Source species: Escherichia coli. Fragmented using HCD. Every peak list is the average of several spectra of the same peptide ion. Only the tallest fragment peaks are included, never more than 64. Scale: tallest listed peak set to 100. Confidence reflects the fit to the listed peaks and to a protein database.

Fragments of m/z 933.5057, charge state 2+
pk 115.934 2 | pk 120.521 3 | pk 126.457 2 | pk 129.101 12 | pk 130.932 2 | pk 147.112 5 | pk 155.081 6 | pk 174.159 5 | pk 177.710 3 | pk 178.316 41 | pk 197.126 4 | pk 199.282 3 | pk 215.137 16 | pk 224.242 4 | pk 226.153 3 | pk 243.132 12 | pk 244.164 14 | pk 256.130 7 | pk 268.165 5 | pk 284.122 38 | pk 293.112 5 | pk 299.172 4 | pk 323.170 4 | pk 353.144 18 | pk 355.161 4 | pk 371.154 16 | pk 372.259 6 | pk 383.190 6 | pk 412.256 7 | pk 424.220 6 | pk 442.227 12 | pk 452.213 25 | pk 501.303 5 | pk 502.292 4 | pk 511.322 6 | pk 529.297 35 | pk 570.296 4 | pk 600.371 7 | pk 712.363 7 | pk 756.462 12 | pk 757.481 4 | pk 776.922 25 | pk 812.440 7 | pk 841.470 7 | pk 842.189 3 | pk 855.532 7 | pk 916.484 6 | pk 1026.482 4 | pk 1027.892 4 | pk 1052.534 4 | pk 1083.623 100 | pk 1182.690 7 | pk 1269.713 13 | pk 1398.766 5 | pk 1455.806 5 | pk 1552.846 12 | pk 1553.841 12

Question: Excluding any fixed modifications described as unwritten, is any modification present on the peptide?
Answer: No reportable modification.

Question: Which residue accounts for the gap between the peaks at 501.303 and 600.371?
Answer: The interval measures 99.068 and matches valine (V), residue mass 99.068.

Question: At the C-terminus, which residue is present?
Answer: Residue: lysine (K).

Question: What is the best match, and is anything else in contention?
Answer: {"ELAPGESVPMVGVVEKPK": "99%"}

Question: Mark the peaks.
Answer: y1-H2O+ at 129.101, y1+ at 147.112, int. PG at 155.081, int. VP at 197.126, a2+ at 215.137, y2-H2O+ at 226.153, b2+ at 243.132, y2+ at 244.164, int. PGE at 284.122, int. APGE at 355.161, int. PGES at 371.154, y3+ at 372.259, y4+ at 501.303, y5+ at 600.371, y7+ at 756.462, y15++ at 776.922, y16++ at 812.440, y8+ at 855.532, y10+ at 1083.623, y11+ at 1182.690, y12+ at 1269.713, y13+ at 1398.766, y14+ at 1455.806, y15+ at 1552.846, y15+ isotope at 1553.841

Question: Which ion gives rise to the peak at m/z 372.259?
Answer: The peak at m/z 372.259 is y3+: the last 3 residues (KPK), charge 1+.

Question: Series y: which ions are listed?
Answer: y1, y2, y3, y4, y5, y7, y8, y10, y11, y12, y13, y14, y15 and y16.